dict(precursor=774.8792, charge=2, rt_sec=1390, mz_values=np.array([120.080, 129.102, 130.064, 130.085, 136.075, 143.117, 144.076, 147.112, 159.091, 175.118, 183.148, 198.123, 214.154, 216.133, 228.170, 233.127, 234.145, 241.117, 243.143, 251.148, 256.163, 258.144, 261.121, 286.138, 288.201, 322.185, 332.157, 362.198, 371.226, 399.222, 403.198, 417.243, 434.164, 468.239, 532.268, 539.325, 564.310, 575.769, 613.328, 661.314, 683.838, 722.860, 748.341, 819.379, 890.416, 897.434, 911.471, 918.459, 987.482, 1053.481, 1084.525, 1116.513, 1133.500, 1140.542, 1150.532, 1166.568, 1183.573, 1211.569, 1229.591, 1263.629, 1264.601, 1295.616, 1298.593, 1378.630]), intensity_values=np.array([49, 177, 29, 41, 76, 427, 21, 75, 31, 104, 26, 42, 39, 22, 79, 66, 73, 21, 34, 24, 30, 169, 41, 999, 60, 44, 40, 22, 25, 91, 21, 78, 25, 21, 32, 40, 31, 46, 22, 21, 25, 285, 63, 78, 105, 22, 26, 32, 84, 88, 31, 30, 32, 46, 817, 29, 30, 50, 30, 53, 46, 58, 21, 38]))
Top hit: [+57.0215]-IDIPYAASEDELR (likely, 75%); ID[+57.0215]IPYAASEDELR (long shot, 10%)
Precursor neutral mass: 1547.744 Da
Interpreted peaks, taking the likeliest candidate: 136.075 imm. Y, 143.117 a(1), 175.118 y(1), 233.127 int PY-CO, 258.144 a(2), 261.121 int PY, 286.138 b(2), 288.201 y(2), 332.157 int PYA, 371.226 a(3), 399.222 b(3), 403.198 int PYAA, 417.243 y(3), 532.268 y(4), 575.769 y(10)(2+), 661.314 y(5), 748.341 y(6), 819.379 y(7), 890.416 y(8), 1053.481 y(9), 1133.500 y(10)-NH3, 1150.532 y(10), 1378.630 y(12)

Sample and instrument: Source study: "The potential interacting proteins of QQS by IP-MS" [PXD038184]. Material from Arabidopsis thaliana was analysed. The digestion used trypsin. How were the spectra acquired? On LTQ, using HCD.